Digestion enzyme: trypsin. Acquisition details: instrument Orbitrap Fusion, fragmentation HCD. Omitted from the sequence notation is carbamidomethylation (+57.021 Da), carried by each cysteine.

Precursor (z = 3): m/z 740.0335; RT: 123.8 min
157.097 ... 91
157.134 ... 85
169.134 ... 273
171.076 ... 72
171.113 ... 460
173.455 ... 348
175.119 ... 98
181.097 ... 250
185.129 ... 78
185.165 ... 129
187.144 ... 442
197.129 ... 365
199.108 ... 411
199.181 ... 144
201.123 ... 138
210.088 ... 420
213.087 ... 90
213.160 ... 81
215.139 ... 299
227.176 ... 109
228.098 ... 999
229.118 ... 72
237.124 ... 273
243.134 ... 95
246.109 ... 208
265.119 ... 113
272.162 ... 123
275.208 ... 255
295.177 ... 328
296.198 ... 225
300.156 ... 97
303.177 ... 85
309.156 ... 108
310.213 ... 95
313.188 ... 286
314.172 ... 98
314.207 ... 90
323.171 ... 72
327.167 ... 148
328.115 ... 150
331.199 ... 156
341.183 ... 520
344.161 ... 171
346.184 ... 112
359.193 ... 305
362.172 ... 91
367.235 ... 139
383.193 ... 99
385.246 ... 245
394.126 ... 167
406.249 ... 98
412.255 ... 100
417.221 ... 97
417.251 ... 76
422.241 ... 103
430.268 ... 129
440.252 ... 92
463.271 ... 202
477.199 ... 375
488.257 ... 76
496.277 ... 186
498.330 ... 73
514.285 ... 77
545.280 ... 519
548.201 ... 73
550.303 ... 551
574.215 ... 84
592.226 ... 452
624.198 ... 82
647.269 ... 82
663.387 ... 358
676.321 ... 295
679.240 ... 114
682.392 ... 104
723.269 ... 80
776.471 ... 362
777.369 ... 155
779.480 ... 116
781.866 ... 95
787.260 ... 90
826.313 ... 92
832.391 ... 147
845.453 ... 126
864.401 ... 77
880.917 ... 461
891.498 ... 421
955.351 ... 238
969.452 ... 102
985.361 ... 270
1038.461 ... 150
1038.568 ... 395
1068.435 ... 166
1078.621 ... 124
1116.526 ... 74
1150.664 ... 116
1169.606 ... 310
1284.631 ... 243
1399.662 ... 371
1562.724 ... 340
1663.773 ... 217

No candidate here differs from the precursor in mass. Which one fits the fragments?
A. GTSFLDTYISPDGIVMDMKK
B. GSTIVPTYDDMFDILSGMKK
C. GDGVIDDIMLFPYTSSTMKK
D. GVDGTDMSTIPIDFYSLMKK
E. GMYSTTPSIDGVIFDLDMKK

Answer: B
b and y ions with a match: 3 for A, 18 for B, 3 for C, 3 for D and 2 for E.

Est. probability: 99%
Peak assignments: y2 +KK = 275.21, y3 +M = 406.25, y4 +G = 463.27, y5 +S = 550.30, y6 +L = 663.39, y7 +I = 776.47, y8 +D = 891.50, y9 +F = 1038.57, y10 +M = 1169.61, y11 +D = 1284.63, y12 +D = 1399.66, y13 +Y = 1562.72, y13^2 = 781.87, y14 +T = 1663.77, y14^2 = 832.39, y15^2 +P = 880.92, b3 +GST = 246.11, b4 +I = 359.19, b3-18 = 228.10, b4-18 = 341.18, b5-18 = 440.25, a4 = 331.20, internal TIV-18 = 296.20, internal IVP = 310.21, internal TIV = 314.21, internal PTY-18 = 344.16, internal PTY = 362.17, internal YDD = 394.13, internal PTYD = 477.20, internal PTYDD = 592.23, internal PTYDDM = 723.27